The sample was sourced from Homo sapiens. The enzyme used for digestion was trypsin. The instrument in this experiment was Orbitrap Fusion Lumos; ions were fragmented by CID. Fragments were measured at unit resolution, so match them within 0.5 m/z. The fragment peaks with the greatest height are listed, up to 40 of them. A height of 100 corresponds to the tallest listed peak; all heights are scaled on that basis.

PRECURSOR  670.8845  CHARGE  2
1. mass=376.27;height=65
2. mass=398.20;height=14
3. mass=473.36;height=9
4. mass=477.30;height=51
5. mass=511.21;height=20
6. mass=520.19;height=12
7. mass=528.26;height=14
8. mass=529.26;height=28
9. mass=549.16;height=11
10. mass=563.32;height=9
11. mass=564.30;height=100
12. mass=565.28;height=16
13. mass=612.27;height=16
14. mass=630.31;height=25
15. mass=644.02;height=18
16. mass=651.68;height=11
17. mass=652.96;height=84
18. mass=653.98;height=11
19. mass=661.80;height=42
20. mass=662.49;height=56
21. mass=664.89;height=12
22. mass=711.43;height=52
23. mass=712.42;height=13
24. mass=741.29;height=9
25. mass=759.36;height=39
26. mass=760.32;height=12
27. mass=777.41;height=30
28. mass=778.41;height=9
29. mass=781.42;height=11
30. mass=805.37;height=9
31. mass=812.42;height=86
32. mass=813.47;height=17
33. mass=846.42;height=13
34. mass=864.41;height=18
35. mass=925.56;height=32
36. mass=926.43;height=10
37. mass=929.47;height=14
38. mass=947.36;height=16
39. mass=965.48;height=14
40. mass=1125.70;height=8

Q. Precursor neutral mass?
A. The m/z less the proton mass (1.00728), all multiplied by 2, is 1339.754 Da.

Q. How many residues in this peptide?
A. Its length is 10 residues.

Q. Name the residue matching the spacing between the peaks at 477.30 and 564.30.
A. Here the gap is 87.00, a match for serine (S) with its residue mass of 87.03.

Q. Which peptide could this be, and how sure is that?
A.
#1 SQSLLTFSTK[TMT6plex], 99%

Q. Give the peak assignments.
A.
y1+	376.27
b4-H2O+	398.20
y2+	477.30
b5-H2O+	511.21
b5+	529.26
y8++	563.32
y3+	564.30
y3+ 13C	565.28
b6-H2O+	612.27
b6+	630.31
parent-H2O++	661.80
y4+	711.43
y4+ 13C	712.42
b7-H2O+	759.36
b7+	777.41
b7+ 13C	778.41
y5+	812.42
y5+ 13C	813.47
b8-H2O+	846.42
b8+	864.41
y6+	925.56
y6+ 13C	926.43
b9-H2O+	947.36
b9+	965.48
y8+	1125.70

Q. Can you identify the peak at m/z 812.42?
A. m/z 812.42 is identified as y5+, representing the last 5 residues (TFSTK), charge 1+.

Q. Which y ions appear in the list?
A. y1, y2, y3, y4, y5, y6 and y8.

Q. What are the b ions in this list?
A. b5, b6, b7, b8 and b9.